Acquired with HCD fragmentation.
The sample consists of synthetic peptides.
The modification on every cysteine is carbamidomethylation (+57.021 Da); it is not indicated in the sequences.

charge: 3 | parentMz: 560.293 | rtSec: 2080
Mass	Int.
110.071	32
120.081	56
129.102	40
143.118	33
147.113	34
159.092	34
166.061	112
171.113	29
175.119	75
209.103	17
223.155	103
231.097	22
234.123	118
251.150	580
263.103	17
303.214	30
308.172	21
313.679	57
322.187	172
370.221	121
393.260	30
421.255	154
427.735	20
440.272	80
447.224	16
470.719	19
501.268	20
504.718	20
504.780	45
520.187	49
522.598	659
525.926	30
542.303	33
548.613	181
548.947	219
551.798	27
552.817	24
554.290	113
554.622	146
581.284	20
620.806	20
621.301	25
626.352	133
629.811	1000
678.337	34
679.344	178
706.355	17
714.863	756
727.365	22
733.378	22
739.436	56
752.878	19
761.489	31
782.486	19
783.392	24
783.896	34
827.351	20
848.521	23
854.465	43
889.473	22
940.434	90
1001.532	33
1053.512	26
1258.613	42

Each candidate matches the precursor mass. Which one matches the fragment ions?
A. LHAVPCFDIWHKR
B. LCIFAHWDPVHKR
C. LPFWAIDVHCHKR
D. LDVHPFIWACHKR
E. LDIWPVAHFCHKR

It's A: LHAVPCFDIWHKR.

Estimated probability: 99%
Peak assignments: 110.071 imm(H); 120.081 imm(F); 143.118 int(AV-28); 159.092 imm(W); 171.113 int(AV); 175.119 y1; 209.103 int(HA); 223.155 a2; 251.150 b2; 263.103 int(FD); 303.214 y2; 308.172 int(HAV); 313.679 y4^2+; 322.187 b3; 370.221 y5^2+; 393.260 a4; 421.255 b4; 427.735 y6^2+; 440.272 y3; 470.719 b8^2+; 501.268 y7^2+; 520.187 int(PCFD); 522.598 y12^3+; 554.290 precursor-18^3+; 554.622 precursor-17^3+; 581.284 y8^2+; 620.806 y9-18^2+; 621.301 y9-17^2+; 626.352 y4; 629.811 y9^2+; 678.337 b6; 679.344 y10^2+; 706.355 y11-17^2+; 714.863 y11^2+; 739.436 y5; 752.878 b12^2+; 783.392 y12^2+; 783.896 y12^2+ isotope; 854.465 y6; 940.434 b8; 1001.532 y7; 1053.512 b9; 1258.613 y9